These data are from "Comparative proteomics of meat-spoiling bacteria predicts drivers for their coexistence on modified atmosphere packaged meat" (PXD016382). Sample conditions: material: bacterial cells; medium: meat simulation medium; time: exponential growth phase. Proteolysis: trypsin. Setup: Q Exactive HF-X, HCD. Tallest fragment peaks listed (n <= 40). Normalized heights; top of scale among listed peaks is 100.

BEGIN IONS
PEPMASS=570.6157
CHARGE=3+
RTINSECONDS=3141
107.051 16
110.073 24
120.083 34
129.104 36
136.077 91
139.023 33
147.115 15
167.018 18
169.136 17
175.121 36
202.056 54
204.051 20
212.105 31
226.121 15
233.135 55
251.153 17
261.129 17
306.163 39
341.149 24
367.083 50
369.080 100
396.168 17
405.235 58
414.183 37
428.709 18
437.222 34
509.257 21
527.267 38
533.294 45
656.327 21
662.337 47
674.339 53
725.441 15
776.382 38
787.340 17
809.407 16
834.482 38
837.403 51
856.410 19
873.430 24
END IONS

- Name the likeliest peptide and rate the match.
  EFHLFYPNEQVMR (99%)

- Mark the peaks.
  110.073 imm(H), 120.083 imm(F), 136.077 imm(Y), 175.121 y1+, 212.105 PN internal, 251.153 HL internal, 306.163 y2+, 341.149 PNE internal, 396.168 b3-H2O+, 405.235 y3+, 414.183 b3+, 428.709 y7-NH3++, 437.222 y7++, 509.257 b4-H2O+, 527.267 b4+, 533.294 y4+, 656.327 b5-H2O+, 662.337 y5+, 674.339 b5+, 776.382 y6+, 809.407 a6+, 837.403 b6+, 856.410 y7-NH3+, 873.430 y7+